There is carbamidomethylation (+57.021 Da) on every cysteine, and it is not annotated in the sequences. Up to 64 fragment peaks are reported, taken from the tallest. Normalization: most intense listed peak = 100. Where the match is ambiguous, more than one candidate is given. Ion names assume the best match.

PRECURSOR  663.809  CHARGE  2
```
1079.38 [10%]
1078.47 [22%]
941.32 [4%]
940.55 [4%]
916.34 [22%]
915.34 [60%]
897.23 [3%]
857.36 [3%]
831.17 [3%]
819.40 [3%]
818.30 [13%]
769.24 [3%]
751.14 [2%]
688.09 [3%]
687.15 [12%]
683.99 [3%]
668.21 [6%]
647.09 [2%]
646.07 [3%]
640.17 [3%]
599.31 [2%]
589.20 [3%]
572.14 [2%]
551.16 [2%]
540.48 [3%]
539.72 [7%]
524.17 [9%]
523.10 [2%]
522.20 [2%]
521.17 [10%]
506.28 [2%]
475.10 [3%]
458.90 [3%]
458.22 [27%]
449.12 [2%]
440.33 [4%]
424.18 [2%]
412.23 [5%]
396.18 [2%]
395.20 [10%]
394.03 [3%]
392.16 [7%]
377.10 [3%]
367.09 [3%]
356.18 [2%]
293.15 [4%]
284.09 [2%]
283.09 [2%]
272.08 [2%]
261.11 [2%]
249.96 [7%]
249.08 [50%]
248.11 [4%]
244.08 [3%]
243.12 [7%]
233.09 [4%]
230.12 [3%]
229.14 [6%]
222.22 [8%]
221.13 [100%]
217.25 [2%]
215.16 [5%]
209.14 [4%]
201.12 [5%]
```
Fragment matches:
221.13: a2
248.11: y2
249.08: b2
377.10: y3-H2O
394.03: b3-H2O
395.20: y3
396.18: y3 13C
412.23: b3
458.22: y7++
524.17: y4
539.72: y8++
640.17: b5
687.15: y5
688.09: y5 13C
818.30: y6
819.40: y6 13C
915.34: y7
916.34: y7 13C
1078.47: y8
Top hit: TFYPMYEFTK (prob. 0.99)
Mods: none
Molecular formula: C65H87N11O17S
Bond coverage: 7 of 9
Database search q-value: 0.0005
Source protein: High-affinity zinc uptake system protein ZnuA (znuA, O34966)
Position in protein: 42-51
Taxon: Bacillus subtilis
Neutral mass: 1325.603 Da
Termini: one end was not made by the enzyme
Order not shown by the fragments: T1-F2, T9-K10

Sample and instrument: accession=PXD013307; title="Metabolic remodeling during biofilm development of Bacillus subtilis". Sample species: Bacillus subtilis subsp. subtilis NCIB 3610 = ATCC 6051 = DSM 10. Protein digestion was performed with trypsin. Fragmentation technique: HCD. Fragments were measured at unit resolution, so match them within 0.5 m/z.